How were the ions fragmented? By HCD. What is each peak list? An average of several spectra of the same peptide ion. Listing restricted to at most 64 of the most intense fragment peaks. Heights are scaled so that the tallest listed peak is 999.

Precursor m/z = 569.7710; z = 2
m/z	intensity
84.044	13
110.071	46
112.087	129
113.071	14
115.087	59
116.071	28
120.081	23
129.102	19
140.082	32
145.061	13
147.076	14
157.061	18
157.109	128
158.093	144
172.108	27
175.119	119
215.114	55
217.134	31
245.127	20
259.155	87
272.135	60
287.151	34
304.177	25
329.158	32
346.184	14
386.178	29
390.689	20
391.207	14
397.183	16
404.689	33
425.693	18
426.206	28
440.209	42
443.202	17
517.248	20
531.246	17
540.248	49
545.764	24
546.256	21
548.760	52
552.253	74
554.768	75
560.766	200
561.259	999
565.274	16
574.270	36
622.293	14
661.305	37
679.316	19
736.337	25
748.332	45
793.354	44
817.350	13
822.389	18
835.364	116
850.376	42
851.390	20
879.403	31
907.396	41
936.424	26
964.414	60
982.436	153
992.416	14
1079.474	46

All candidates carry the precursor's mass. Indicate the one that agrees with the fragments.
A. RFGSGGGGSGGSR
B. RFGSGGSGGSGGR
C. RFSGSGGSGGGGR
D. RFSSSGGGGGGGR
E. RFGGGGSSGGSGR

D, peptide RFSSSGGGGGGGR.

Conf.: secure
Assigned peaks:
y1 175.119
y4 346.184
y7 517.248
y8 574.270
y9 661.305
y10 748.332
y11 835.364
y12 982.436
b2 304.177
b3 391.207
b5 565.274
b6 622.293
b7 679.316
b8 736.337
b9 793.354
b9 2+ 397.183
b10 850.376
b10 2+ 425.693
b11 907.396
b12 964.414
y1-H2O 157.109
y1-NH3 158.093
y2-NH3 215.114
y3-NH3 272.135
y4-NH3 329.158
y5-NH3 386.178
y6-NH3 443.202
y11-H2O 817.350
b2-NH3 287.151
a10 822.389
a11 879.403
a12 936.424
precursor-H2O 2+ 560.766
precursor-NH3 2+ 561.259
int. SG 145.061
immonium R-NH3 112.087
immonium F 120.081
b10 isotope 851.390